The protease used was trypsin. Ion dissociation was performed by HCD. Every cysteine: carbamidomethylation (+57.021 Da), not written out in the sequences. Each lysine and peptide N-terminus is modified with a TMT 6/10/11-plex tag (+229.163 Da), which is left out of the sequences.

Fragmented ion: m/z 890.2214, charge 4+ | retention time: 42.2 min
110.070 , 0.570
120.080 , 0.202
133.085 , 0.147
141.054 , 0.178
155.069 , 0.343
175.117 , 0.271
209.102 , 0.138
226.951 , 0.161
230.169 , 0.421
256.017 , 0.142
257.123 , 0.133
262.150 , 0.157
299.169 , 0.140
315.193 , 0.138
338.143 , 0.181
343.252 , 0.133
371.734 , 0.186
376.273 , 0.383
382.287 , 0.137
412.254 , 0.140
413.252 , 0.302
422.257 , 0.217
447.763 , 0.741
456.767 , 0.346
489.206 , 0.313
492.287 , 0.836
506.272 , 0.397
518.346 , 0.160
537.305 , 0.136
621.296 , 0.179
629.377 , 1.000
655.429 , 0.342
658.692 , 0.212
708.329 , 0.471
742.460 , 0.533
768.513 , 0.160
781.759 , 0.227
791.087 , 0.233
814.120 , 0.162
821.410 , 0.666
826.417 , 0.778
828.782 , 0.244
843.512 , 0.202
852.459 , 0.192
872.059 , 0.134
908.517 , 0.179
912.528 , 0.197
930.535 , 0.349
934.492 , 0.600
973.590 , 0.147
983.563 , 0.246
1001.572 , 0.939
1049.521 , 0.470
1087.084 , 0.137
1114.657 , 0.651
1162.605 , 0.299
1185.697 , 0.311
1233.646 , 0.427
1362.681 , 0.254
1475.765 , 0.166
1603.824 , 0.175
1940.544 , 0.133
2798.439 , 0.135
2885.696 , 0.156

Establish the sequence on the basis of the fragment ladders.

The neutral mass calculated from the precursor m/z 890.2214 and charge 4+ is 3556.856 Da.

y ladder from the C-terminus, baseline water + proton = 19.018:
y1 175.117: +156.099 = R
y2 262.150: +87.033 = S
y4 506.272: +244.122 = tentatively F + P, or L/I + M, order unknown
y5 621.296: +115.024 = D
y6 708.329: +87.033 = S
y7 821.410: +113.081 = L/I
y8 934.492: +113.082 = L/I
y9 1049.521: +115.029 = D
y10 1162.605: +113.084 = L/I
y11 1233.646: +71.041 = A
y12 1362.681: +129.035 = E
y13 1475.765: +113.084 = L/I
y14 1603.824: +128.059 = Q
Taking the last y ion from MH+ leaves 1954.04 = a gap, left open

b ions read from the N-terminal end; the starting point is a proton (1.007):
b1 343.252: +342.245 = L/I with the terminal +229.16
b? 629.377: +286.125 = a gap, left open
b? 742.460: +113.083 = L/I
b? 843.512: +101.052 = T
b? 930.535: +87.023 = S
b? 1001.572: +71.037 = A
b? 1114.657: +113.085 = L/I
b? 1185.697: +71.040 = A

b 1185.697 plus y 1603.824 differs from the neutral mass plus two protons by 769.35 = a gap, left open

That gives L[286.125]LTSALA[769.35]QLEALDLLSD[244.122]SR; these steps do not settle the rest. Read L as L or I.

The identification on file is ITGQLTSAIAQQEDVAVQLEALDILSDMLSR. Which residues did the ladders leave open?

The gap of 286.125 is TGQ, calculated 286.128.
The gap of 769.35 is QQEDVAV, calculated 769.361.
The gap of 244.122 is ML, calculated 244.125.
The whole peptide comes to 3556.886 Da, against 3556.856 measured.

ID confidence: 0.99
Explained peaks: {"y1": 175.117, "tag ion": 230.169, "int(QQ)": 257.123, "y2": 262.150, "int(GQL)": 299.169, "b1": 343.252, "int(AVQL)": 412.254, "y4": 506.272, "y5": 621.296, "b4": 629.377, "y6": 708.329, "b5": 742.460, "y7": 821.410, "b6": 843.512, "b7-H2O": 912.528, "b7": 930.535, "y8": 934.492, "b8-H2O": 983.563, "b8": 1001.572, "y9": 1049.521, "b9": 1114.657, "y10": 1162.605, "b10": 1185.697, "y11": 1233.646, "y12": 1362.681, "y13": 1475.765, "y14": 1603.824}